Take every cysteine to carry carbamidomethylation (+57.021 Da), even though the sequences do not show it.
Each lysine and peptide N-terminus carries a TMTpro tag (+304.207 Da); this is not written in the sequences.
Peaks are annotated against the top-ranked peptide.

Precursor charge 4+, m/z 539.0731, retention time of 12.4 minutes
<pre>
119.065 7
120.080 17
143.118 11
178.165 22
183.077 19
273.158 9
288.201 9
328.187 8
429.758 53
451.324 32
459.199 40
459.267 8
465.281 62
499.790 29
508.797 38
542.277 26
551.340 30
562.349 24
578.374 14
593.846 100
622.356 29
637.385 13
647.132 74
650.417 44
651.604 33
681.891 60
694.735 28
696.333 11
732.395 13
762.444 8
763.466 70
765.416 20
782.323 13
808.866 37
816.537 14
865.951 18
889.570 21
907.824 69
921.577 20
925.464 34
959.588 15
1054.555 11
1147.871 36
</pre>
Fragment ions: 451.32 y1, 650.42 y3, 429.76 b5^2, 465.28 b6^2, 508.80 b7^2, 593.85 b9^2, 622.36 b10^2, 562.35 y2-NH3, 499.79 b7-H2O^2, 120.08 imm(F)
Assignment: VHLFGASLGGFLAQK
ID confidence: 0.99
Modified residues: only the fixed ones; Molecular formula: C89[13C]14H163N21[15N]4O24; Calculated monoisotopic mass: 2152.2654 Da; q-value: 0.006; Protein's organism: Homo sapiens; Order taken from the database: V1-G5, L8-G9, F11-L12, A13-Q14

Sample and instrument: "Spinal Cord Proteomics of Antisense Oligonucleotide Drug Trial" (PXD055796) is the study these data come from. Source species: Homo sapiens. Sample conditions: run type: fraction series; material: spinal cord tissue; extract: high-pH reversed-phase peptide fraction; fraction: 60. The digest was prepared with trypsin. Measured on Orbitrap Astral (HCD).